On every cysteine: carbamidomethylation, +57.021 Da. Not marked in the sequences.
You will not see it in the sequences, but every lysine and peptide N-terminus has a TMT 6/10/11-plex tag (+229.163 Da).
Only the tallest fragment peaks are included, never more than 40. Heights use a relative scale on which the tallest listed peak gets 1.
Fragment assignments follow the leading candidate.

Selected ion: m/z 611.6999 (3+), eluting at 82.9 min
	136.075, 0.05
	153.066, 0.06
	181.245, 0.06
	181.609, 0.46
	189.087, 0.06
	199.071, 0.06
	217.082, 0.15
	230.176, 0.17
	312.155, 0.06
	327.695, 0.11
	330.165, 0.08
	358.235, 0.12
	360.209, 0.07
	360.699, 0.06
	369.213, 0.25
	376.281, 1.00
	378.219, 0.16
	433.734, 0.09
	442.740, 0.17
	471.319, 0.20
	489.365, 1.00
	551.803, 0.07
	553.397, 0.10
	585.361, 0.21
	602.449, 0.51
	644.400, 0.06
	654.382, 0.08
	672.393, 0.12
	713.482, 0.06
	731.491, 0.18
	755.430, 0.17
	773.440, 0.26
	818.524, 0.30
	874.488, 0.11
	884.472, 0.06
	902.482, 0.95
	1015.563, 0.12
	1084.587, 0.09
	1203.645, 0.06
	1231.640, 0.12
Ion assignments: y1+ +K at 376.281; y2+ +I at 489.365; y3+ +L at 602.449; y4+ +E at 731.491; y5+ +S at 818.524; b1+ +Q at 358.235; b2+ +L at 471.319; b3+ +N at 585.361; b4+ +S at 672.393; b5+ +T at 773.440; b6+ +E at 902.482; b7+ +I at 1015.563; b9+ +SE at 1231.640; y4-H2O+ at 713.482; b4-H2O+ at 654.382; b5-H2O+ at 755.430; b6-H2O+ at 884.472; b8-H2O+ at 1084.587; a4+ at 644.400; a6+ at 874.488; a9+ at 1203.645; int. ST at 189.087; int. SE-H2O at 199.071; int. SE at 217.082
Candidate sequences:
1) QLNSTEISELIK (99%)
Modified residues: only the fixed ones
Chemical formula: C75[13C]8H143N17[15N]2O26
Precursor error: +6.4 ppm
Cleavages seen: 11 of 11
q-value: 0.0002
Protein: ATP synthase subunit alpha (atpA, P0ABB2)
Location: 2-13
Observed mass: 1832.078 Da

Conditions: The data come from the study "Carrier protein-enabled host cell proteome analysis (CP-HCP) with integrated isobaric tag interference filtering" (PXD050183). Sample from Escherichia coli. Protein cleavage by trypsin. Peptides were fragmented with HCD and the spectra were recorded on Orbitrap Fusion.